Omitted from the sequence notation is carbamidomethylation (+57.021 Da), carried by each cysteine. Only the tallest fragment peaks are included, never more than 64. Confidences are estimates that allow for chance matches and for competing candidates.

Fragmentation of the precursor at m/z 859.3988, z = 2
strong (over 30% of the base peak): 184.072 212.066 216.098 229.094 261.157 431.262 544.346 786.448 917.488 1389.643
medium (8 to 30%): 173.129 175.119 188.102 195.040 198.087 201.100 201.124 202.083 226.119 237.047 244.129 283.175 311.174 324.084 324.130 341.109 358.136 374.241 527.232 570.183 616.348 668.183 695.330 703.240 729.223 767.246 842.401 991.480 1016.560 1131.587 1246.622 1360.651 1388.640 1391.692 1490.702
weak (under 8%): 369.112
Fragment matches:
261.157 y2+
374.241 y3+
431.262 y4+
544.346 y5+
786.448 y7+
917.488 y8+
1016.560 y9+
1131.587 y10+
1246.622 y11+
1360.651 y12+
229.094 b2+
358.136 b3+
244.129 y2-NH3+
212.066 b2-NH3+
341.109 b3-NH3+
570.183 b5-NH3+
201.100 a2+
Sequence: NNENDDVMNQIGINK, 0.99
Elemental formula: C68H112N22O28S
Calculated monoisotopic mass: 1716.7737 Da
Error: +5.4 ppm
Bond coverage: 11 of 14
Precursor neutral mass: 1716.783 Da
Order not shown by the fragments: N9-Q10, N14-K15

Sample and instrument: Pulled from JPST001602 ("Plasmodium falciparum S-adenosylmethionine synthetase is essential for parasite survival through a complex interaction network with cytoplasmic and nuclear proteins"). Conditions of this sample: organism: Plasmodium falciparum; strain: NF54; extract: streptavidin pull-down of biotinylated proteins; method: nanoLC-MS/MS Orbitrap Exploris 480 DDA positive mode. Digestion of the proteins employed trypsin. Ion dissociation was performed by HCD.